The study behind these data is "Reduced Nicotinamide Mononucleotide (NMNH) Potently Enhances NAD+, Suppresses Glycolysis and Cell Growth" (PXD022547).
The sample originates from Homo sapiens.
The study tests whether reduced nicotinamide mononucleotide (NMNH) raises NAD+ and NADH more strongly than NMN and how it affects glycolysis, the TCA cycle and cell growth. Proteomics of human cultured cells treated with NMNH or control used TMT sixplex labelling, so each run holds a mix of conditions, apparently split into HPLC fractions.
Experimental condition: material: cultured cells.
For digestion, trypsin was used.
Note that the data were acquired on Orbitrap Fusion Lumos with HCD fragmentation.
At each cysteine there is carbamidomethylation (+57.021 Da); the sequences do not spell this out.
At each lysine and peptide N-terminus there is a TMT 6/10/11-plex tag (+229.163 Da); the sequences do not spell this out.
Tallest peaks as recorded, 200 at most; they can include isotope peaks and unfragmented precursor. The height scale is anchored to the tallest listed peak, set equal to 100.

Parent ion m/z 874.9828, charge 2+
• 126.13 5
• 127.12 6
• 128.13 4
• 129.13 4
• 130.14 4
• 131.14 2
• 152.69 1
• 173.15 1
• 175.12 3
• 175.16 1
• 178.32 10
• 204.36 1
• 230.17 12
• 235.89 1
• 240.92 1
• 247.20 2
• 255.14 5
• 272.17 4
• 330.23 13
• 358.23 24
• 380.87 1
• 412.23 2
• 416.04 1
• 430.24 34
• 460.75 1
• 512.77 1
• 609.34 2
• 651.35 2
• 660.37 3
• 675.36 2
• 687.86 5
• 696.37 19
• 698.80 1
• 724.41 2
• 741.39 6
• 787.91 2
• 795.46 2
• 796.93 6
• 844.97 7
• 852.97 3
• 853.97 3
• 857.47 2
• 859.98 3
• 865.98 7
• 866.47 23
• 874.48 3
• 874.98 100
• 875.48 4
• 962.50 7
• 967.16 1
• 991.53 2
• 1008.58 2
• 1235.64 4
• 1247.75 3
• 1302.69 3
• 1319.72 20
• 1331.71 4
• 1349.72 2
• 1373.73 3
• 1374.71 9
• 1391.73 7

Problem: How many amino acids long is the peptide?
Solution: 15 residues long.

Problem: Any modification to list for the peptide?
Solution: No, none.

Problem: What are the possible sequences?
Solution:
  QPPTAAGRPVDASPR [99%]

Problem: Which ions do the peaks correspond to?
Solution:
mz,ion
126.13,reporter
127.12,reporter
128.13,reporter
129.13,reporter
130.14,reporter
131.14,reporter
175.12,y1
230.17,whole tag
255.14,y2-NH3
272.17,y2
330.23,a1
358.23,b1
412.23,y4-H2O
430.24,y4
651.35,b11-H2O^2+
660.37,b11^2+
687.86,y14-NH3^2+
696.37,y14^2+
724.41,b5
741.39,y7
795.46,b6
865.98,precursor-H2O^2+
866.47,precursor-NH3^2+
874.98,precursor^2+
875.48,precursor^2+ M+1
1008.58,b8
1302.69,b11-NH3
1319.72,b11
1373.73,b12-NH3
1374.71,y14-NH3
1391.73,y14

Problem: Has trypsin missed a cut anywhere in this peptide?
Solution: No missed sites.

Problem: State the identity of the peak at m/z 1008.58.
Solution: What appears at m/z 1008.58 is b8, namely the first 8 residues (QPPTAAGR), charge 1+.

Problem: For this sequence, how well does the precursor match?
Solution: Since the calculated m/z is 874.9839, the error works out to -1.2 ppm.

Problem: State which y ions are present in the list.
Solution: y1, y2, y4, y7 and y14.